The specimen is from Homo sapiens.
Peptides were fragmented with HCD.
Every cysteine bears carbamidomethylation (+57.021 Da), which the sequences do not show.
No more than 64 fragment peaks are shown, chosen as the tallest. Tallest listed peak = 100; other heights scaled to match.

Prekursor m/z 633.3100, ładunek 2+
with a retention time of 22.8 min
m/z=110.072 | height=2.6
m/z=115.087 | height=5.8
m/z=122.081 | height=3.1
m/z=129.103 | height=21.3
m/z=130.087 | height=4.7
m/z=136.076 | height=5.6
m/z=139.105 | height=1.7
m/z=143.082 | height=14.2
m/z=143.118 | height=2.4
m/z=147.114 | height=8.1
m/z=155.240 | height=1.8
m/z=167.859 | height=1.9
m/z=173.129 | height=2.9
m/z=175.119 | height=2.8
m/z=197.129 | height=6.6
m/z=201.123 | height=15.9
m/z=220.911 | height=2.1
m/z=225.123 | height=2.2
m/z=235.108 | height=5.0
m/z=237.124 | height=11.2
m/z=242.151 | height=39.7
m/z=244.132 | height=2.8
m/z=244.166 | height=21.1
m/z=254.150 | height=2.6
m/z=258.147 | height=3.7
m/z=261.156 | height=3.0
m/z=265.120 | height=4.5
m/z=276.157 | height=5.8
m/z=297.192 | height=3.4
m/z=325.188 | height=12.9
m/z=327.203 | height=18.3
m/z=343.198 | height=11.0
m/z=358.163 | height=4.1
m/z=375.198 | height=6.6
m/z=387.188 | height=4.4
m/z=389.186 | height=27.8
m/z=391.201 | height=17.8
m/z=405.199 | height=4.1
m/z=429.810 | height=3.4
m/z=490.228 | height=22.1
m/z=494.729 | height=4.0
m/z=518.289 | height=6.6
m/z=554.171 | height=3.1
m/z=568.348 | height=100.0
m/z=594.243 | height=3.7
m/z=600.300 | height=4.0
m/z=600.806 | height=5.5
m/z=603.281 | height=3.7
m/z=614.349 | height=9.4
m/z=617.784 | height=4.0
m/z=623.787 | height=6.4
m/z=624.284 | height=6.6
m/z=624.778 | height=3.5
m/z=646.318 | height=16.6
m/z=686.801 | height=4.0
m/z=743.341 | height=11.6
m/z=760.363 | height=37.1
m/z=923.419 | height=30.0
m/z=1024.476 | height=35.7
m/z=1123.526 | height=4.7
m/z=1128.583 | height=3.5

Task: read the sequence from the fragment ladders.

Precursor m/z = 633.3100, charge = 2+, neutral mass = 1264.605 Da.

y ladder as read from the C-terminus, with water plus a proton (19.018) as the base:
y1 147.114: +128.096 = K
y2 261.156: +114.042 = N
y3 375.198: +114.042 = N
y4 490.228: +115.030 = D
y? 646.318: +156.090 = a gap, perhaps R, or G + V
y? 760.363: +114.045 = N
y? 923.419: +163.056 = Y
y? 1024.476: +101.057 = T
y? 1123.526: +99.050 = V
From the final y ion to the whole peptide (MH+): 142.09 = perhaps A + A

From a start of one proton (1.007), the b ions read from the N-terminal end:
b2 143.082: +142.075 = perhaps A + A
b3 242.151: +99.069 = V
b4 343.198: +101.047 = T

What the steps support is [142.075]VTYN[156.090]DNNK; they leave the rest open.

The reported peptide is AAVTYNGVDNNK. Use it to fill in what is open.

Gap 142.075 -> AA (142.074)
Gap 156.090 -> GV (156.090)
Whole peptide: calculated 1264.605 Da, measured 1264.605.

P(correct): 99%
Peak labels:
mz,ion
242.151,b3
760.363,y7
1024.476,y9
923.419,y8
490.228,y4
129.103,y1-H2O
646.318,y6
201.123,int VT
143.082,b2
325.188,b4-H2O
743.341,y7-NH3
237.124,int TY-CO
343.198,b4
147.114,y1
375.198,y3
115.087,a2
136.076,imm Y
1123.526,y10
130.087,y1-NH3
265.120,int TY
603.281,b6-NH3
261.156,y2
173.129,int VT-CO
244.132,y2-NH3